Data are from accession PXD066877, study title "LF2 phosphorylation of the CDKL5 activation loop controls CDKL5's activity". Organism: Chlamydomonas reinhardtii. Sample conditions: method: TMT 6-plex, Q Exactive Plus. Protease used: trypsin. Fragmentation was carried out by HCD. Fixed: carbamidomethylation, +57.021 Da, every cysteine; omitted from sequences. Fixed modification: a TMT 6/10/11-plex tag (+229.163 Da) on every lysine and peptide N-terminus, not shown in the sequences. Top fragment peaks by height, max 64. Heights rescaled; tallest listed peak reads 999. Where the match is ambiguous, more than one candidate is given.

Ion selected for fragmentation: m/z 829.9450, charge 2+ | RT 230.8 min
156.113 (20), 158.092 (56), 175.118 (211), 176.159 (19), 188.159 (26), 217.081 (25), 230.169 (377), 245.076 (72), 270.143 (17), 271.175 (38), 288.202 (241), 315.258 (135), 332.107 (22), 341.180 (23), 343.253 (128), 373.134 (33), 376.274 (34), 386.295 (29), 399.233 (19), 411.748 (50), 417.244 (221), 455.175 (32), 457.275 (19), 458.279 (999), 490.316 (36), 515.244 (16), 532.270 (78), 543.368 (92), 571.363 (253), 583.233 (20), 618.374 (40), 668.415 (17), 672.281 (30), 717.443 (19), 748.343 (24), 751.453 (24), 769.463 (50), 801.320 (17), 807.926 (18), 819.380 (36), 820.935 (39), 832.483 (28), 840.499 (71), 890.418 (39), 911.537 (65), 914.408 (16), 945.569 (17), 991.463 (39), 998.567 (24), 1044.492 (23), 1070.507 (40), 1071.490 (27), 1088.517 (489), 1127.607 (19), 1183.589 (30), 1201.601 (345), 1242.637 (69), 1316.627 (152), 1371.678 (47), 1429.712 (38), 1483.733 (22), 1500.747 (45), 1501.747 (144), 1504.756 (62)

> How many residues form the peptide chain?
It contains 13 residues.

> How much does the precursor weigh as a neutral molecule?
1657.875 Da, found by subtracting 1.00728 from the m/z and multiplying the difference by 2.

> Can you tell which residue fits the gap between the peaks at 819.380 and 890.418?
With a residue mass of 71.037, alanine (A) matches the gap of 71.038.

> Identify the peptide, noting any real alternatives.
IDIPTAASEDELR, probability 99%

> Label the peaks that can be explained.
y1+ at 175.118, y2+ at 288.202, y3+ at 417.244, y4+ at 532.270, y6+ at 748.343, y7+ at 819.380, y8+ at 890.418, y9+ at 991.463, y10+ at 1088.517, y11+ at 1201.601, y12+ at 1316.627, b1+ at 343.253, b2+ at 458.279, b3+ at 571.363, b4+ at 668.415, b5+ at 769.463, b6+ at 840.499, b7+ at 911.537, b8+ at 998.567, b9+ at 1127.607, b10+ at 1242.637, b11+ at 1371.678, y1-NH3+ at 158.092, y2-NH3+ at 271.175, y3-H2O+ at 399.233, y4-NH3+ at 515.244, y10-H2O+ at 1070.507, y10-NH3+ at 1071.490, y11-H2O+ at 1183.589, b5-H2O+ at 751.453, a1+ at 315.258, a3+ at 543.368, p-H2O++ at 820.935, internal SE at 217.081, internal ED at 245.076, internal PTA at 270.143, internal SED at 332.107, internal PTAA at 341.180, cleaved tag at 230.169

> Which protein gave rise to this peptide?
Uncharacterized protein (CHLRE_11g468300v5, A8JC30), residues 131 to 143.

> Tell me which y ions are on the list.
y1, y2, y3, y4, y6, y7, y8, y9, y10, y11 and y12.

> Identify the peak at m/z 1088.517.
m/z: 1088.517 | Ion: y10+ | Description: the last 10 residues (PTAASEDELR), charge 1+

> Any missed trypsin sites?
It has none.